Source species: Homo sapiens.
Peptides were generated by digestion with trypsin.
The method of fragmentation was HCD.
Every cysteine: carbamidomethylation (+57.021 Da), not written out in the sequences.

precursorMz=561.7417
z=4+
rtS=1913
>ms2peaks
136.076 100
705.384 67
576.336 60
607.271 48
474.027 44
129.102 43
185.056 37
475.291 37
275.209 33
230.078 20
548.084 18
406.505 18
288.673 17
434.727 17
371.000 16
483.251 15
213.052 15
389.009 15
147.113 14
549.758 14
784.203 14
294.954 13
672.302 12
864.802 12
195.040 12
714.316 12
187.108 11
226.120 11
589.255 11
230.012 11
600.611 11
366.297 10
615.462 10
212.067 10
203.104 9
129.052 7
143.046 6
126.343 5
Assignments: 147.113 y1 +K; 275.209 y2 +K; 475.291 y4 +AE; 576.336 y5 +T; 288.673 y5 2+; 705.384 y6 +E; 434.727 y7 2+ +Y; 549.758 y9 2+ +DD; 607.271 y10 2+ +D; 714.316 y12 2+ +DV; 672.302 y17 3+; 230.078 b2 +DN; 129.102 y1-H2O; 212.067 b2-H2O; 213.052 b2-NH3; 136.076 imm Y
Possible sequences: {"DNDTENKDVDDDYETAEKK": "very high, 99%"}
Modifications: none | Elemental formula: C90H138N24O43 | Intensity explained: 62% | Bonds covered: 10 of 18 | Species: Homo sapiens | Residues whose order the peaks leave open: D1-N2, D3-K7, D8-V9, A16-E17